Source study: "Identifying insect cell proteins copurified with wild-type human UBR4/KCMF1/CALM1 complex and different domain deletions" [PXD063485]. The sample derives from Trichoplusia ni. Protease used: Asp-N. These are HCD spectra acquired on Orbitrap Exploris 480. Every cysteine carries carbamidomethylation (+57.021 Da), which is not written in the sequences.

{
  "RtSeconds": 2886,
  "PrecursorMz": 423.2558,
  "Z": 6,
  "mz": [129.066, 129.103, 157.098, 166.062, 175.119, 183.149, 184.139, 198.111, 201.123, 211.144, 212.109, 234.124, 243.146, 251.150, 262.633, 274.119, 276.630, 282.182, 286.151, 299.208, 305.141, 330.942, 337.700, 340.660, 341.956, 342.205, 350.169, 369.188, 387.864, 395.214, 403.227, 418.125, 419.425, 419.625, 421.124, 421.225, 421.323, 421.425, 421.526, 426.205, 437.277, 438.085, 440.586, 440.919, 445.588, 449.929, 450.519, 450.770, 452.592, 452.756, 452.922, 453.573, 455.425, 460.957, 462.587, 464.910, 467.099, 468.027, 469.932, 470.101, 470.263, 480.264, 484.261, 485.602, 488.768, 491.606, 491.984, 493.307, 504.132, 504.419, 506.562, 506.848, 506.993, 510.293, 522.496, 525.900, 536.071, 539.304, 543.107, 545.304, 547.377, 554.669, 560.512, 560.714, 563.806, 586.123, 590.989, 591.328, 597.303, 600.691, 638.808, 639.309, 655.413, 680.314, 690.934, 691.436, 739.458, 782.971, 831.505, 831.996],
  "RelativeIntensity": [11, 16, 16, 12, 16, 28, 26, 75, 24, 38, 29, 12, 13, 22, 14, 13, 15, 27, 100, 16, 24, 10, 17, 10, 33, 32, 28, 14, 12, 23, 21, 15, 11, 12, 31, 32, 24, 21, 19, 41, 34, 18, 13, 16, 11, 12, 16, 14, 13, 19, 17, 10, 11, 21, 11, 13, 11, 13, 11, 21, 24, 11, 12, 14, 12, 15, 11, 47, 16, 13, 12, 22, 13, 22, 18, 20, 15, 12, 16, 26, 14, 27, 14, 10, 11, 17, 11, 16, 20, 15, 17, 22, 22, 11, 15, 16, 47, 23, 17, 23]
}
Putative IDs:
#1 PLAIDLLHPSPASEKRKHKLKR: 0.90
Chemical formula: C114H196N36O29
Mass error: -2.3 ppm
Explained intensity: 23%
Cleavages seen: 10 of 21
From protein: 40S ribosomal protein S27 (LOC113499356, A0A7E5W4Q2)
Specificity: one end was not made by the enzyme
Assigned peaks:
739.458 y12^2
493.307 y12^3
211.144 b2
437.277 y10^3
342.205 int(IDL)
183.149 a2
554.669 y14^3
282.182 b3
782.971 y13^2
510.293 b5
655.413 y10^2
460.957 y11^3
831.505 y14^2
691.436 y11^2+i
175.119 y1
690.934 y11^2
547.377 y8^2